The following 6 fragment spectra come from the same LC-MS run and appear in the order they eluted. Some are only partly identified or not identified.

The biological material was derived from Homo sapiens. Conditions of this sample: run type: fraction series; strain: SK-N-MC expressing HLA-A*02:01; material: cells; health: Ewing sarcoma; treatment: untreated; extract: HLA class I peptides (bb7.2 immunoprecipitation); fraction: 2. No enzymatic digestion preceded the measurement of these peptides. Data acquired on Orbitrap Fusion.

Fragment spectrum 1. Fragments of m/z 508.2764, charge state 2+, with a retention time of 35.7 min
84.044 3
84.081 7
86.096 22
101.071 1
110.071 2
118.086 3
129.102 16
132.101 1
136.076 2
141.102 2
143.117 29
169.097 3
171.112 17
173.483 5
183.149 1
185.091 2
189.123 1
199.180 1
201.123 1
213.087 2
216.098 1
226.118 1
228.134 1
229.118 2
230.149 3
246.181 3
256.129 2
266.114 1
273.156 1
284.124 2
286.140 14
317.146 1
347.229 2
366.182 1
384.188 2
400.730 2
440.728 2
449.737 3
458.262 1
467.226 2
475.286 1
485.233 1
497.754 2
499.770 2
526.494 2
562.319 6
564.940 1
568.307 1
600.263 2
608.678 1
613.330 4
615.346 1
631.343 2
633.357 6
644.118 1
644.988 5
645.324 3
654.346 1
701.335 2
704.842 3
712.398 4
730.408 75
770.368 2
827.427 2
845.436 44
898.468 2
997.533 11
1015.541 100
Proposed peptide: GLDPASQTKV
Est. probability: 99%
Could also be: none close
Precursor error: +3.6 ppm; Matched intensity: 83%; Source protein: Kinesin light chain 2 (KLC2, Q9H0B6); Position in protein: 482-491
Matched peaks:
parent: 1015.541
y7: 730.408
y8: 845.436
a2: 143.117
immonium L/I: 86.096
b2: 171.112
b3: 286.140
immonium K-NH3: 84.081
y5: 562.319
y6: 633.357
internal-PASQTK: 613.330
y7-H2O: 712.398
y1: 118.086
b9++: 449.737
internal-TK: 230.149
y2: 246.181
internal-PA: 169.097
immonium Q-NH3: 84.044
y3: 347.229
internal-DP: 213.087
b9: 898.468
y8-H2O: 827.427
b8: 770.368
internal-PA-CO: 141.102
internal-DPA: 284.124
internal-PAS: 256.129
internal-LD: 229.118
internal-PASQ: 384.188
internal-DP-CO: 185.091
b9-H2O++: 440.728
internal-SQ: 216.098
internal-PASQT: 485.233
y6-H2O: 615.346
y4-NH3: 458.262
y4: 475.286
immonium Q: 101.071
internal-SQT: 317.146
internal-LD-CO: 201.123

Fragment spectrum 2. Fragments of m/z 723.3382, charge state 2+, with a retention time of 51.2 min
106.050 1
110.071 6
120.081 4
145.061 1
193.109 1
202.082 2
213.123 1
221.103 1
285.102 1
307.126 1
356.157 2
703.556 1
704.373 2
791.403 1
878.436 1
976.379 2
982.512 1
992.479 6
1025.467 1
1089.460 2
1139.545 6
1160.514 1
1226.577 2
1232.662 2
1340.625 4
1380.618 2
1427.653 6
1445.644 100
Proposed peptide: KGSLGGGFSSGGFSGGS
Est. probability: 90%
Could also be: none close
Precursor error: +2.5 ppm; Matched intensity: 19%; Source protein: Keratin, type I cytoskeletal 10 (KRT10, P13645); Position in protein: 40-56
Matched peaks:
b12: 992.479
b13: 1139.545
immonium F: 120.081
b16: 1340.625
y3-H2O: 202.082
b14: 1226.577
b8: 704.373
y4: 307.126
y2-H2O: 145.061
b9: 791.403
b10: 878.436
y1: 106.050

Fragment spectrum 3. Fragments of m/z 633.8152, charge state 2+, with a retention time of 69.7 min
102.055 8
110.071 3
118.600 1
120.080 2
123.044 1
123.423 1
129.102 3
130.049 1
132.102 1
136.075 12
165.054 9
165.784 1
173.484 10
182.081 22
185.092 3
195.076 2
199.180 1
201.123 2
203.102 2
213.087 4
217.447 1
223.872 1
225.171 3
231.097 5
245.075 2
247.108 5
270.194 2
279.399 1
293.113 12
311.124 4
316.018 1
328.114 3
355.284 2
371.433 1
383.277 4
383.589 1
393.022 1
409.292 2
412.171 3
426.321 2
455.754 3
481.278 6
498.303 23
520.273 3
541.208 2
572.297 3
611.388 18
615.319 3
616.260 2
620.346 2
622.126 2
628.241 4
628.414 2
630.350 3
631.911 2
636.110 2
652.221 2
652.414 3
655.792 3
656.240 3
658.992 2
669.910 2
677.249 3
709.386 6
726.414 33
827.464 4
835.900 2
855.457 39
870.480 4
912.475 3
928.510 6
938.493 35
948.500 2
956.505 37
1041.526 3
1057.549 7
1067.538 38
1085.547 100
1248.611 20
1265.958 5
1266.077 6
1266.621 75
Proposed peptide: RLLDIDETEY
Est. probability: 99%
Could also be: none close
Precursor error: +1.5 ppm; Matched intensity: 77%; Source protein: Receptor tyrosine-protein kinase erbB-2 (ERBB2, P04626); Position in protein: 868-877
Matched peaks:
b9: 1085.547
parent: 1266.621
b7: 855.457
b9-H2O: 1067.538
b8: 956.505
b8-H2O: 938.493
b6: 726.414
b4: 498.303
y1: 182.081
b5: 611.388
immonium Y: 136.075
y2-H2O: 293.113
immonium E: 102.055
a9: 1057.549
b4-NH3: 481.278
b6-NH3: 709.386
a8: 928.510
internal-ET: 231.097
y2: 311.124
b3: 383.277
internal-ET-H2O: 213.087
a7: 827.464
y5: 656.240
y3: 412.171
a3: 355.284
internal-ET-CO: 203.102
internal-DE: 245.075
y4: 541.208
b2: 270.194

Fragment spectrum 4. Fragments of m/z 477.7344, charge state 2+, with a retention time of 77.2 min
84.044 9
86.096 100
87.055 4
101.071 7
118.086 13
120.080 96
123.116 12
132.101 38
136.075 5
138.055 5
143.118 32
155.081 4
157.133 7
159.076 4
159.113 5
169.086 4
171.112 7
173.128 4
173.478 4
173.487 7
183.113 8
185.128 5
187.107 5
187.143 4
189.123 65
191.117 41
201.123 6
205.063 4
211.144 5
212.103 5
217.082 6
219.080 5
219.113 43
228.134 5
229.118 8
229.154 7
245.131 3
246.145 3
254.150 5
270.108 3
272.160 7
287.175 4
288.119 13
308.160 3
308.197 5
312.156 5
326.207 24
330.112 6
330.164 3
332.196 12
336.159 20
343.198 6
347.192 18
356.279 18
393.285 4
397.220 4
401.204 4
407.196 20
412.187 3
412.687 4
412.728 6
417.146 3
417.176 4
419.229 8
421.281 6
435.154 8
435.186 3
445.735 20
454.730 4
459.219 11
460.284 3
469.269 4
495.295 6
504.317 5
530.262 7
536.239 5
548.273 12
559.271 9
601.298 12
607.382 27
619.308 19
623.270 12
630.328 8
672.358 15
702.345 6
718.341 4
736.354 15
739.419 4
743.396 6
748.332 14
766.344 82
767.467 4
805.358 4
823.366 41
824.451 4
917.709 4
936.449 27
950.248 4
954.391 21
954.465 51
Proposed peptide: FALSEAM[Oxidation]GL
Est. probability: 99%
Could also be: none close
Precursor error: +1.5 ppm; Matched intensity: 69%
Matched peaks:
immonium L/I: 86.096
immonium F: 120.080
b7: 766.344
y2: 189.123
parent: 954.465
b2: 219.113
b8: 823.366
a2: 191.117
y1: 132.101
parent-CH4SO++: 445.735
y4: 407.196
y3: 336.159
b6: 619.308
y7-CH4SO: 672.358
y7: 736.354
b7-H2O: 748.332
internal-SEA: 288.119
y6: 623.270
b3: 332.196
b6-H2O: 601.298
b5: 548.273
immonium E-H2O: 84.044
y6-CH4SO: 559.271
b4: 419.229
internal-LS-H2O: 183.113
internal-SEAM[Oxidation]: 435.154
y2-H2O: 171.112
internal-AL-CO: 157.133
y3-CH4SO: 272.160
b5-H2O: 530.262
internal-SE: 217.082
y8-CH4SO: 743.396
b7-CH4SO: 702.345
y4-CH4SO: 343.198
internal-LS: 201.123
internal-LSE-H2O: 312.156
internal-AL: 185.128
internal-AM[Oxidation]: 219.080
y5: 536.239
internal-ALSE: 401.204
y7-H2O: 718.341
internal-LS-CO: 173.128
b8-H2O: 805.358
internal-M[Oxidation]G: 205.063
internal-SEA-H2O: 270.108
internal-LSE: 330.164

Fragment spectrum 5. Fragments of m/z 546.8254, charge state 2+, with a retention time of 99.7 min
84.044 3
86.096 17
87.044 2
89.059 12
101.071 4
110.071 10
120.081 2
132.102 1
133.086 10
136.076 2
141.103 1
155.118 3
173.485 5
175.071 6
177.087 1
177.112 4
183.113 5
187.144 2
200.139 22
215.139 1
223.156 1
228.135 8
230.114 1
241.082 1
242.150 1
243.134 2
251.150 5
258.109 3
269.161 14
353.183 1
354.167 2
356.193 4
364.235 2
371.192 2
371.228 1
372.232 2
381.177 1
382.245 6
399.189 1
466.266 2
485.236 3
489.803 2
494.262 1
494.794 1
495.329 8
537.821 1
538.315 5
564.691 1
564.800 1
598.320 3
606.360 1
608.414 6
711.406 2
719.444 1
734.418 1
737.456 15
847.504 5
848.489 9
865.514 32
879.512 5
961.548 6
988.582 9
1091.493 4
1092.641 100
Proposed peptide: NLEQLLLHL
Est. probability: 50%
Could also be: NLQELLLHL 50%
Matched peaks under the best match:
parent: 1092.641
y7: 865.514
a2: 200.139
immonium L/I: 86.096
y2: 269.161
immonium H: 110.071
y7-NH3: 848.489
b2: 228.135
y4: 495.329
y5: 608.414
b8: 961.548
y3: 382.245
y7-H2O: 847.504
parent-NH3++: 538.315
y2-H2O: 251.150
immonium Q: 101.071
b4: 485.236
immonium E-H2O: 84.044
b5: 598.320
internal-EQ: 258.109
internal-LEQ: 371.192
internal-LE: 243.134
y8++: 489.803
b6: 711.406
y3-H2O: 364.235
internal-QL: 242.150
parent-H2O++: 537.821
internal-LE-CO: 215.139
y6-NH3: 719.444
y1: 132.102
internal-LEQ-H2O: 353.183
internal-EQ-CO: 230.114

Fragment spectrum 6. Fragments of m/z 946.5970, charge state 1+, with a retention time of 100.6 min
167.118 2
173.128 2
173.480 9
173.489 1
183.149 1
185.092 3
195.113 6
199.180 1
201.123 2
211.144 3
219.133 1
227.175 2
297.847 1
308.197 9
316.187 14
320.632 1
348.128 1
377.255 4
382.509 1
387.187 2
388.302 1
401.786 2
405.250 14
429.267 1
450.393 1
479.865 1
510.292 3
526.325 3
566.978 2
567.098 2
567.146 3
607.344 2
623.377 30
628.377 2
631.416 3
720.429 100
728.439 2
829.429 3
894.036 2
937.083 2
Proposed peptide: LLPPPLPSL
Est. probability: 99%
Could also be: none close
Precursor error: -0.2 ppm; Matched intensity: 79%; Source protein: Protein SERAC1 (SERAC1, Q96JX3); Position in protein: 193-201
Matched peaks:
y7: 720.429
y6: 623.377
internal-LPPP: 405.250
y3: 316.187
internal-LPP: 308.197
internal-PP: 195.113
internal-PS: 185.092
internal-LP: 211.144
y5: 526.325
b6: 631.416
internal-PP-CO: 167.118
y2-H2O: 201.123
b2: 227.175
y4: 429.267
y2: 219.133
a2: 199.180
internal-LP-CO: 183.149